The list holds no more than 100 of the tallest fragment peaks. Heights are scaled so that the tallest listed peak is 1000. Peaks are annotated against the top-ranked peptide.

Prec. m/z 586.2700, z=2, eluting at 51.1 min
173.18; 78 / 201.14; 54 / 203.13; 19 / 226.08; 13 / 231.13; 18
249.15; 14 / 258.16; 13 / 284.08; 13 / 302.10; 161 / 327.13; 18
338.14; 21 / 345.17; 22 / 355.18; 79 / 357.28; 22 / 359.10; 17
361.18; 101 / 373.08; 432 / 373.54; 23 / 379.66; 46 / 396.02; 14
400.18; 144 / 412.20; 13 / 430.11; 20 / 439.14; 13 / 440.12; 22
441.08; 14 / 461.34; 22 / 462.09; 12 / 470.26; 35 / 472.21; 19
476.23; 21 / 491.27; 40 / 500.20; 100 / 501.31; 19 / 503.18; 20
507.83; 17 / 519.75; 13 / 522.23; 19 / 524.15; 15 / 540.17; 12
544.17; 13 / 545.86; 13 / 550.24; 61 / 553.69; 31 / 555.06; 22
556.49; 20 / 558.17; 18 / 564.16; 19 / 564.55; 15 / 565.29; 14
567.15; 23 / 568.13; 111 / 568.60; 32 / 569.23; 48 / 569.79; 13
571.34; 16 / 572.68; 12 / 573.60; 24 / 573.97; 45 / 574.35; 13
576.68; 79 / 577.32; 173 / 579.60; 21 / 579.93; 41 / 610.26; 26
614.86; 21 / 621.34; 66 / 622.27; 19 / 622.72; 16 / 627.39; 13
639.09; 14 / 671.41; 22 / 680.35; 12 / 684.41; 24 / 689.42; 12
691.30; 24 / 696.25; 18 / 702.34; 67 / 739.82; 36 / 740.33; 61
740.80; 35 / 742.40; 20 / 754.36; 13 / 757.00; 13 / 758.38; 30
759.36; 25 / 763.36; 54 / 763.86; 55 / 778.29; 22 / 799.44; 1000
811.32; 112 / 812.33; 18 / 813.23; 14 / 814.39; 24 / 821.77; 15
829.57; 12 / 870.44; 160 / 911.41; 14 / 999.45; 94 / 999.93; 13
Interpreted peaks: 173.18 is b2; 302.10 is b3; 345.17 is a4; 355.18 is b4-18; 361.18 is y2; 373.08 is b4; 400.18 is y6^2; 470.26 is b5; 476.23 is y3; 500.20 is y8^2; 577.32 is precursor-18^2; 684.41 is y5-18; 702.34 is y5; 799.44 is y6; 811.32 is b8; 812.33 is b8 M+1; 870.44 is y7; 999.45 is y8
Match: TAEAPPEDWR 0.99
Molecular formula: C51H74N14O18; Theoretical neutral mass: 1170.5306 Da; Mass error: -4.4 ppm; Explained intensity: 58%; Bonds covered: 6 of 9; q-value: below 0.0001; From protein: NADP-dependent oxidoreductase domain-containing protein (AB1Y20_016454, A0AB34IE80); Protein positions: 219-228; Observed mass: 1170.525 Da

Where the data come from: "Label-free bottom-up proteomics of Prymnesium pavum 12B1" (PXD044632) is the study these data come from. The specimen is from Prymnesium parvum. Experimental condition: strain: 12B1; material: lyophilized cell pellet; extract: tryptic peptides (urea/SDS lysate). Protein cleavage by trypsin. Spectra were acquired by CID fragmentation; the instrument was Orbitrap Fusion. Expect fragment mass errors of up to 0.5 m/z.